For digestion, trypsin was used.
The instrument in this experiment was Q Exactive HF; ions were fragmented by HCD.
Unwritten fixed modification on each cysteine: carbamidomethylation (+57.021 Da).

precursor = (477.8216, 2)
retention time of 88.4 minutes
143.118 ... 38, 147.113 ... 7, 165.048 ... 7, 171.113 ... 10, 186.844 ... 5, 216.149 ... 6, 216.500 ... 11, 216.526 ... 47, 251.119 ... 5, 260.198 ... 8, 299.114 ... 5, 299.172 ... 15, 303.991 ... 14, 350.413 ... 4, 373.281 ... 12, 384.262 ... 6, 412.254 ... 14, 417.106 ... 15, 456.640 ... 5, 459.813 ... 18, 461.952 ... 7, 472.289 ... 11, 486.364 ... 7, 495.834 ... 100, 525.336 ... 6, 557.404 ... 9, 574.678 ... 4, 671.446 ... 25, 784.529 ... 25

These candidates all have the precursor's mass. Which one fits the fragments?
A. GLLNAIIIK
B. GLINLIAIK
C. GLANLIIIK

Result: A, GLLNAIIIK.

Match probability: 99%
Identified fragments:
143.118 a2
147.113 y1
171.113 b2
260.198 y2
299.172 LNA internal
373.281 y3
412.254 LLNA internal
486.364 y4
557.404 y5
671.446 y6
784.529 y7